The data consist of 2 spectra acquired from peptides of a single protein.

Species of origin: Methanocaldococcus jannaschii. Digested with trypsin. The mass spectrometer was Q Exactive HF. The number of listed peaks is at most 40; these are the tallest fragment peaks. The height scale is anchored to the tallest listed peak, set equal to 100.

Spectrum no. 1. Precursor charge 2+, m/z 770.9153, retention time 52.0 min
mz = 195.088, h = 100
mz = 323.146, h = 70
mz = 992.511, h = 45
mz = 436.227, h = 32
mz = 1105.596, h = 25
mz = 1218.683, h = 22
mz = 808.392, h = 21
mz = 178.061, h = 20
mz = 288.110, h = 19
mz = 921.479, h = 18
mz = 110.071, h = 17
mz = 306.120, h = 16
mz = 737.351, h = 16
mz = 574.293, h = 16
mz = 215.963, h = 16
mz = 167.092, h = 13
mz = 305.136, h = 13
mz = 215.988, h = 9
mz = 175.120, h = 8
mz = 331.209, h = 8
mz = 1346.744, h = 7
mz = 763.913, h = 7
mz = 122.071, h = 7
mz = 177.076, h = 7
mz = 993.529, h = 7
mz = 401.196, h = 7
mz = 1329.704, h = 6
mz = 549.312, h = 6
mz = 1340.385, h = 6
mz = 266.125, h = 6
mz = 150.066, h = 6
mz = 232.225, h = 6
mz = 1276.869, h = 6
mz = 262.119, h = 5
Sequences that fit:
- GHQLIALAYGGEVGR, 0.99
Interpreted peaks:
- b2, 195.088
- b3, 323.146
- y10, 992.511
- b4, 436.227
- y11, 1105.596
- y12, 1218.683
- y8, 808.392
- y9, 921.479
- immonium H, 110.071
- b3-NH3, 306.120
- y7, 737.351
- y6, 574.293
- a2, 167.092
- b3-H2O, 305.136
- y1, 175.120
- y3, 331.209
- y13, 1346.744
- b2-H2O, 177.076
- y13-NH3, 1329.704
- b5, 549.312
- int HQ, 266.125

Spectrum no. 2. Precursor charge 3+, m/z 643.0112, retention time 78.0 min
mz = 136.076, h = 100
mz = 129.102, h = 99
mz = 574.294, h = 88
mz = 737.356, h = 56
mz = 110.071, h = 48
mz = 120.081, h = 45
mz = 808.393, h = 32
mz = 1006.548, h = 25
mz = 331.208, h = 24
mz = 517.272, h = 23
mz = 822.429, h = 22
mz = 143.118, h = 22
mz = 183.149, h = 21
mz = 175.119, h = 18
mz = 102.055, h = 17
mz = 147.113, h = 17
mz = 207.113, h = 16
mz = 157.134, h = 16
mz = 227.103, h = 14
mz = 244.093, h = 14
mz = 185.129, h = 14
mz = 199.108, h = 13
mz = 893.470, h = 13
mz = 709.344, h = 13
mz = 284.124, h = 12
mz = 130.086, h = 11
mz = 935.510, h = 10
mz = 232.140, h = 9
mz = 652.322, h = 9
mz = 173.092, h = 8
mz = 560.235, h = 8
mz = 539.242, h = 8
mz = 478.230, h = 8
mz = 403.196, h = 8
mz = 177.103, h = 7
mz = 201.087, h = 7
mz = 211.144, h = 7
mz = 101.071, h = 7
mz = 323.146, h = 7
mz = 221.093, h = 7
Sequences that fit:
- GICLGHQLIALAYGGEVGR, 0.99
Interpreted peaks:
- immonium Y, 136.076
- y6, 574.294
- y7, 737.356
- immonium H, 110.071
- y8, 808.393
- b10, 1006.548
- y3, 331.208
- y5, 517.272
- b8, 822.429
- a2, 143.118
- y1, 175.119
- immonium E, 102.055
- int IA-CO, 157.134
- int GGE, 244.093
- int IA, 185.129
- b7, 709.344
- b9, 935.510
- y2, 232.140
- immonium Q, 101.071
- int GHQ, 323.146
- int YG, 221.093

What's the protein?
GMP synthase [glutamine-hydrolyzing] subunit A (guaAA, Q58970).

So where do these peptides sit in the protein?
GICLGHQLIALAYGGEVGR (74-92), GHQLIALAYGGEVGR (78-92).

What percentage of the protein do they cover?
19 of the 188 residues, or 10%.